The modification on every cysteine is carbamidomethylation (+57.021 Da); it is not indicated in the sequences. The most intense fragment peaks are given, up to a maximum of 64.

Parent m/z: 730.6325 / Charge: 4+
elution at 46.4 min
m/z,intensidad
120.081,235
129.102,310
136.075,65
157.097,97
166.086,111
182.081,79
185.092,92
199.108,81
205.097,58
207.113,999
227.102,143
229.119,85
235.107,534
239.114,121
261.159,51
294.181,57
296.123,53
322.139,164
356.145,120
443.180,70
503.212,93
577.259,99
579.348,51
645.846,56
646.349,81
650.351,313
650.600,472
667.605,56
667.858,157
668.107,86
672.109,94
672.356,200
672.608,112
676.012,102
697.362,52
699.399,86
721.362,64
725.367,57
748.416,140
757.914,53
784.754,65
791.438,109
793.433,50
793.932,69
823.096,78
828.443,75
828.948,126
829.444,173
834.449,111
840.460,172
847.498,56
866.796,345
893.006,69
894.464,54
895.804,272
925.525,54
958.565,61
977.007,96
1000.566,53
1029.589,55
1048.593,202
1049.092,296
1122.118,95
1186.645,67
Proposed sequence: SFSPEEFPTLKAAGGQDKAGKEKGVLDL [good, 90%]
Modified residues: none
Monoisotopic mass: 2918.5026 Da
Backbone bonds with an ion: 13 of 27
From protein: Protein PRRC2B (PRRC2B, Q5JSZ5)
Residues: 166-193
Protein's organism: Homo sapiens
Observed mass: 2918.501 Da
Order taken from the database: S1-F2, P8-L10, G14-D17, G20-L28
Fragment assignments: 120.08 = F immonium, 129.10 = int(GV-CO), 157.10 = int(GV), 185.09 = int(SP), 199.11 = int(PT), 207.11 = a2, 227.10 = int(PE), 229.12 = y2-H2O, 235.11 = b2, 322.14 = b3, 356.15 = int(PEE), 443.18 = int(SPEE), 503.21 = int(PEEF), 579.35 = y11 2+, 650.35 = y25 4+, 650.60 = y25 4+ isotope, 672.11 = y26 4+, 672.36 = y26 4+ isotope, 672.61 = y26 4+ 2nd isotope, 699.40 = y21 3+, 748.42 = y22 3+, 757.91 = y15 2+, 791.44 = y23 3+, 793.43 = y16 2+, 793.93 = y16 2+ isotope, 828.95 = y17 2+, 829.44 = y17 2+ isotope, 834.45 = y24 3+, 866.80 = y25 3+, 893.01 = y18 2+, 895.80 = y26 3+, 958.57 = y9, 1029.59 = y10, 1048.59 = y21 2+, 1049.09 = y21 2+ isotope, 1122.12 = y22 2+, 1186.65 = y23 2+

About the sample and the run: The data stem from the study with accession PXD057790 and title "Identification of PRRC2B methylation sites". The sample is from Homo sapiens. The study asks whether arginines in the RG-rich regions of the human RNA-binding protein PRRC2B are methylated. HA-tagged PRRC2B was immunoprecipitated from transfected HEK 293T cells, digested with chymotrypsin and analysed by LC-MS/MS to map methylated arginines. Conditions of this sample: strain: HEK 293T; extract: chymotrypsin digest. Protein cleavage by chymotrypsin. Instrument: Q Exactive; fragmentation: HCD.